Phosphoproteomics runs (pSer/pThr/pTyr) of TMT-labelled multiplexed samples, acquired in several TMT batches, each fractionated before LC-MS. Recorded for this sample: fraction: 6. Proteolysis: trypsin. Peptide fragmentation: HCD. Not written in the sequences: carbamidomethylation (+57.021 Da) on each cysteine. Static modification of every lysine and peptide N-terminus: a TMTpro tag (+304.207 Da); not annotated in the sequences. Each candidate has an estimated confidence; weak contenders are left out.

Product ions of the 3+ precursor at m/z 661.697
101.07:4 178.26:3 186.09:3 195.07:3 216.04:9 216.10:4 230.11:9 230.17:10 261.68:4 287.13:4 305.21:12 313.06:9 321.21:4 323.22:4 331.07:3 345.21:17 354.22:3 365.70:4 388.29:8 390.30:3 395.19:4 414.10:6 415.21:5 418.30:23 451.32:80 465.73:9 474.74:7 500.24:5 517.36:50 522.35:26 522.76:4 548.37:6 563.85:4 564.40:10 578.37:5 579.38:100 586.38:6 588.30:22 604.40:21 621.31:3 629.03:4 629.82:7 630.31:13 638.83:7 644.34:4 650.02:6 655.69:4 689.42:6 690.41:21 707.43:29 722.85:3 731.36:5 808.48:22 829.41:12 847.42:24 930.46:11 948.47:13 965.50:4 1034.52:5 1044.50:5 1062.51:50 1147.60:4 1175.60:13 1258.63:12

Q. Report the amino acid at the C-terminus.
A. Residue: lysine (K).

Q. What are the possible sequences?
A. LVSY[Phospho]TNLTQGAK
Probability: 99%

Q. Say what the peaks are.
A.
101.07	immonium Q
186.09	internal QG
216.04	immonium Y(ph)
216.10	internal TN
230.11	internal TQ
261.68	y(2)²⁺
287.13	internal TQG
305.21	whole tag
313.06	internal SY[Phospho]-H2O
331.07	internal SY[Phospho]
354.22	y(4)²⁺
390.30	a(1)
418.30	b(1)
451.32	y(1)
517.36	b(2)
522.35	y(2)
579.38	y(3)
586.38	b(3)-H2O
604.40	b(3)
655.69	precursor-H2O³⁺
689.42	y(4)-H2O
690.41	y(4)-NH3
707.43	y(4)
808.48	y(5)
829.41	b(4)-H2O
847.42	b(4)
930.46	b(5)-H2O
948.47	b(5)
1034.52	a(6)
1044.50	b(6)-H2O
1062.51	b(6)
1147.60	a(7)
1175.60	b(7)
1258.63	b(8)-H2O

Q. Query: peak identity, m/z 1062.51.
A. The peak at m/z 1062.51 comes from b(6), that is, the first 6 residues (LVSYTN), charge 1+.